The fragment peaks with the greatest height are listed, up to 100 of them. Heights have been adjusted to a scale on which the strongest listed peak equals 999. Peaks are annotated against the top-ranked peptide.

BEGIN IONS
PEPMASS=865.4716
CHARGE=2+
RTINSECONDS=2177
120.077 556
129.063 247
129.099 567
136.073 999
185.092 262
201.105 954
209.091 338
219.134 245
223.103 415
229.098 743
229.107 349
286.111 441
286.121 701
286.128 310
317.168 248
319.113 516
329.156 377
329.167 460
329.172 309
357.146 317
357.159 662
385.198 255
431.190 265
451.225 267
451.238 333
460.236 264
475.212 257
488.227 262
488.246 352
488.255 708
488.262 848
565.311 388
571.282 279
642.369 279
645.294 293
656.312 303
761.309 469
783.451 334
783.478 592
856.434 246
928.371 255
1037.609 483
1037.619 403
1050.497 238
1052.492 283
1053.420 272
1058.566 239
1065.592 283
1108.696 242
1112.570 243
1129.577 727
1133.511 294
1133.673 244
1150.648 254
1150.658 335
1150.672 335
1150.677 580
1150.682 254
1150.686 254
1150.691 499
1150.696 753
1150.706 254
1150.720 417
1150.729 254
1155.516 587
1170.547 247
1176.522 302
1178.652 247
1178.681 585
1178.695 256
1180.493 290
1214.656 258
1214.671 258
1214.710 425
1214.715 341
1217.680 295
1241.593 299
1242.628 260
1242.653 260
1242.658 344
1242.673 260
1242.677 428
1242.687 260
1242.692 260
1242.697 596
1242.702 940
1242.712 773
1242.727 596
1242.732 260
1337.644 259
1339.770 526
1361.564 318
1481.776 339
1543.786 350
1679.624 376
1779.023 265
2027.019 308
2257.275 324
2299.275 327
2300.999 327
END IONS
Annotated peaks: 488.26 y5; 460.24 b4; 783.45 b7 +PLL; 1058.57 b9 +M(ox)Q; 1129.58 b10 +A; 565.31 b10^2; 1242.67 b11 +L; 1339.77 b12 +P; 1065.59 b10-CH4SO; 1112.57 b10-NH3; 1178.68 b11-CH4SO; 1214.67 a11; 856.43 precursor-H2O^2
Candidates, best first:
1) RMATPLLM(ox)QALPMGAL - strong
Molecular formula: C75H132N20O20S3
Theoretical neutral mass: 1728.9089 Da
Source protein: HLA class II histocompatibility antigen gamma chain (CD74, P04233)
Position in protein: 108-123
Species: Homo sapiens
Residues the ladder does not order: R1-T4, P5-L7, M8-Q9, M13-L16

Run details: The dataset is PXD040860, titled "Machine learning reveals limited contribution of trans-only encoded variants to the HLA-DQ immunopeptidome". The sample comes from Homo sapiens. HLA-DQ affinity purification with SPVL3 antibody from cell pellets, acid elution, offline C18 RP-HPLC fractionation at pH 2 (2-min fractions), with iRT peptides added; nanoLC C18 gradient, TripleTOF 5600, positive mode IDA with CID. Note that the peptides were measured with no protease digestion. Mass spectrometer: TripleTOF 5600.